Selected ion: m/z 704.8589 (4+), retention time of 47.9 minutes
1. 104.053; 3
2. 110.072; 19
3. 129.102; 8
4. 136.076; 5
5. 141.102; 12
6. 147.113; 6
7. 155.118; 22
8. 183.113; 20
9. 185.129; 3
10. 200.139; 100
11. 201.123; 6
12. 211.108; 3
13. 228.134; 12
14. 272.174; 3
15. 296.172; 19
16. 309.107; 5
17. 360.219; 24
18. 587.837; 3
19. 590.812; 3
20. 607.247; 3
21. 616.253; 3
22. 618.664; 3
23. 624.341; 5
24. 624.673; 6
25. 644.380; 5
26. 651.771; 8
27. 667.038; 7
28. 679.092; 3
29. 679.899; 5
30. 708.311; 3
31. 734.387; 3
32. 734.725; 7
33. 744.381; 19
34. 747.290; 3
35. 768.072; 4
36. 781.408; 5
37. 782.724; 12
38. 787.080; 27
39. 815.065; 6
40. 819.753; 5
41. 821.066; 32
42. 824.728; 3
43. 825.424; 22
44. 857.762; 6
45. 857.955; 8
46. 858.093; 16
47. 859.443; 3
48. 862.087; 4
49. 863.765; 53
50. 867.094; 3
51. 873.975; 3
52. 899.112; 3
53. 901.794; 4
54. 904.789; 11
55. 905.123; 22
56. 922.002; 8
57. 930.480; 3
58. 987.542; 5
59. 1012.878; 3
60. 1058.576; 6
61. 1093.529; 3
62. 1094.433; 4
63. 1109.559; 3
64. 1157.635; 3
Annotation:
mz,ion
147.11,y1 +K
360.22,y5^2+
587.84,y10^2+
644.38,y11^2+ +L
679.90,y12^2+ +A
922.00,y16^2+
667.04,y17^3+ +R
734.39,y19^3+ +SD
768.07,y20^3+ +T
787.08,y21^3+ +G
825.42,y22^3+ +D
863.77,y23^3+ +D
228.13,b2 +NI
616.25,b6
129.10,y1-H2O
987.54,y8-NH3
1058.58,y9-NH3
1157.64,y10-NH3
211.11,b2-NH3
200.14,a2
185.13,internal-AL
110.07,immonium H
136.08,immonium Y
734.73,y19^3+ M+1
Putative peptide: NIDDGTSDRPYSHALVAGIDRYPRK [99%]
PTMs: none | Bonds covered: 12 of 24 | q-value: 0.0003 | Species: Mus musculus | Measured neutral mass: 2815.406 Da | Order not shown by the fragments: N1-I2, S7-D8, P10-H13, V16-D20, R21-R24

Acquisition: The sample was sourced from Mus musculus. The sample: fraction: SAX fraction pH 3. Proteins were cut into peptides with trypsin. Fragmented by HCD.